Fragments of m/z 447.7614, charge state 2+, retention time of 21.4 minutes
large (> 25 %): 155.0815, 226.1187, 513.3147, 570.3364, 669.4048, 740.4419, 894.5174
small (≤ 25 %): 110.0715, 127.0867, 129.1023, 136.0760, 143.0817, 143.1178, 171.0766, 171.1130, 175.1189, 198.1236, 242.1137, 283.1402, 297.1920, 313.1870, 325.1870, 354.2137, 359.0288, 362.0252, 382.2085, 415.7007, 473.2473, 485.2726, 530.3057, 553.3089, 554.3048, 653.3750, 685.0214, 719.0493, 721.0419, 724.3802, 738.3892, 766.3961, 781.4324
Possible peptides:
1) PGAVGPAGIR [99%]
Modifications: none
Chemical formula: C39H67N13O11
Share of listed intensity explained: 78%
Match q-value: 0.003
Protein: Collagen type I alpha 2 chain (COL1A2, A0A8C6E6G6)
Residues: 1069-1078
Neutral mass: 893.508 Da
Peptide ends: one end was not made by the enzyme
Matched peaks:
y1: 175.1189
y5: 513.3147
y6: 570.3364
y7: 669.4048
y8: 740.4419
b2: 155.0815
b3: 226.1187
b4: 325.1870
b5: 382.2085
y6-NH3: 553.3089
a2: 127.0867
a3: 198.1236
a4: 297.1920
a5: 354.2137
precursor: 894.5174
AV-CO internal: 143.1178
AV internal: 171.1130
GPAG internal: 283.1402

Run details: Experimental condition: material: bone; setting: modern reference specimen. The enzyme used for digestion was trypsin. Instrument of acquisition: Orbitrap Exploris 480.